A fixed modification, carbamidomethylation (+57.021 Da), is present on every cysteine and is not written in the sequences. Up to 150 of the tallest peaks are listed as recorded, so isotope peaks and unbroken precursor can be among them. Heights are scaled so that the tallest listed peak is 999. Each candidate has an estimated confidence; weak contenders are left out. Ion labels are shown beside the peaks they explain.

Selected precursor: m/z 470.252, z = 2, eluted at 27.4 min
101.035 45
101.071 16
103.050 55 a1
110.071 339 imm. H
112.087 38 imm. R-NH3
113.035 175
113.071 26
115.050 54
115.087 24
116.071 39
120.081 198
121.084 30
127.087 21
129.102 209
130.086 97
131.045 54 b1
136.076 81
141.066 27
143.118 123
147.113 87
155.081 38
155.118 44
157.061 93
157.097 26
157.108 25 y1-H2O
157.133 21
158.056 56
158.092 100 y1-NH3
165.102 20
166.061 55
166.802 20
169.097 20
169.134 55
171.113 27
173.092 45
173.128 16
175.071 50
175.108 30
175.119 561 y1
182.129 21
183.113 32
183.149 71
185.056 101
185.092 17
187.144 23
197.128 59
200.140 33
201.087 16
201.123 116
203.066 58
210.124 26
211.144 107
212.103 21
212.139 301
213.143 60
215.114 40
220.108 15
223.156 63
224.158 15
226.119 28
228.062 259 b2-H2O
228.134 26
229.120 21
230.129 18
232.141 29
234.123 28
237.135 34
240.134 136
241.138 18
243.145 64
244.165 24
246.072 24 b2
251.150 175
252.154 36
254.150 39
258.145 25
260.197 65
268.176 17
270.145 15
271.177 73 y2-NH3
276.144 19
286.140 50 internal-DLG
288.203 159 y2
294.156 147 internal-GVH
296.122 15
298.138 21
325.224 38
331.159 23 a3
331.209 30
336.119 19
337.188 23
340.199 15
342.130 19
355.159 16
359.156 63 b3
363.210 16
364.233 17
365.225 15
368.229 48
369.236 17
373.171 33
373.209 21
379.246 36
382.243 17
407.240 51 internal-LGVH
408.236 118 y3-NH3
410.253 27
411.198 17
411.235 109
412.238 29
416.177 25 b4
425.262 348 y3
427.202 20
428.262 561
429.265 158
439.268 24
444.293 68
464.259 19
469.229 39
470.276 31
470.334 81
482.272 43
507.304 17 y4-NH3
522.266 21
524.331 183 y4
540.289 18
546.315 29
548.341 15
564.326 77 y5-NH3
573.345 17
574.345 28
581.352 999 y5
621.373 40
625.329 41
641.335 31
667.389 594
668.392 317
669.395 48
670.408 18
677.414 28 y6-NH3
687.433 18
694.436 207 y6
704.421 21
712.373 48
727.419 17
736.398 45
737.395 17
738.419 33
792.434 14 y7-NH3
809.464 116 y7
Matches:
1. [Carbamyl]-SDLGVHLR 0.99
Formula: C39H66N14O13
Share of listed intensity explained: 37%
Bonds covered: 7 of 7
Source protein: Transcriptional repressor CTCF (CTCF, P49711)
Protein's organism: Homo sapiens
Precursor neutral mass: 938.489 Da

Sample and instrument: Source organism: Homo sapiens. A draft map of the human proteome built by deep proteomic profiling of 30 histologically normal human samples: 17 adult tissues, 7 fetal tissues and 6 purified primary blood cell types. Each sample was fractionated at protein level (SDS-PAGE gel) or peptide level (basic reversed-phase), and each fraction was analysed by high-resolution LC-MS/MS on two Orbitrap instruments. Sample details: clinical group: histologically normal; time: adult; material: monocytes; extract: basic reversed-phase peptide fractionation; method: basic reversed-phase fractionation, LTQ Orbitrap Velos; fraction: 15. The protease here was trypsin. Acquired with HCD fragmentation.